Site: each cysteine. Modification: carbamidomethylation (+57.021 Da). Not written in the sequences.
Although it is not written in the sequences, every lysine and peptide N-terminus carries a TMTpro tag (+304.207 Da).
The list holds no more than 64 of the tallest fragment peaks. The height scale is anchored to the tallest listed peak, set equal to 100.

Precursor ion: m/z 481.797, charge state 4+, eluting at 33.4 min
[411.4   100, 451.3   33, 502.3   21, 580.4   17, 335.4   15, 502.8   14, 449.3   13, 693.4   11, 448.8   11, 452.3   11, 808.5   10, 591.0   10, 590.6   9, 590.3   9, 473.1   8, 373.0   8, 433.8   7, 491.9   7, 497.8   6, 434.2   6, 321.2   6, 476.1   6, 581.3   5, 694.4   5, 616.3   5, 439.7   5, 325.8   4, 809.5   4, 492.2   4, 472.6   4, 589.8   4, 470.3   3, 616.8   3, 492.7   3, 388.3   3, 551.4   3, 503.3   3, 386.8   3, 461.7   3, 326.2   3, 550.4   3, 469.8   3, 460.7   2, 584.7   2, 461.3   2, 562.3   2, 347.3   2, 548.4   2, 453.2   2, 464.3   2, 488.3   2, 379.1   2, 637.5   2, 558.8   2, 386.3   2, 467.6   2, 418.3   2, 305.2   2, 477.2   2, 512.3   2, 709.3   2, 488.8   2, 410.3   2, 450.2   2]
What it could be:
#1 EKHLDLEK - firm, 99%
Modified residues: only the fixed ones
Chemical formula: C68[13C]21H149N15[15N]6O24
Calculated mass: 1923.1611 Da
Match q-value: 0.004
From protein: Adenosine kinase (ADK, P55263)
Protein positions: 164-171
Protein's organism: Homo sapiens
Neutral mass: 1923.159 Da
Residues the ladder does not order: E1-H3
Explained peaks: 411.4: b5^3; 451.3: y1; 452.3: y1 iso1; 461.3: y5^2; 502.3: b3^2; 562.3: y2-18; 580.4: y2; 581.3: y2 iso1; 616.3: b5^2; 693.4: y3; 694.4: y3 iso1; 808.5: y4; 809.5: y4 iso1

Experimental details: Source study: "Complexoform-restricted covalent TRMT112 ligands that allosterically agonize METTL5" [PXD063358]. Sample source (organism): Homo sapiens. Recorded for this sample: strain: Ramos; material: cells; extract: streptavidin enrichment of probe-labelled proteins (protein-directed ABPP); method: TMT multiplex, MS3, Orbitrap; multiplexed conditions: DMSO or competitors FWG-1A, FWG-1B, FWG-2A, FWG-2B (50 µM, 3 h) followed by alkyne probes FWG-3A, FWG-3B, FWG-4A, FWG-4B (10 µM, 1 h); fraction: 07. Protein digestion was performed with trypsin. For these spectra the fragmentation method was CID. Fragment m/z values are accurate only to about 0.5.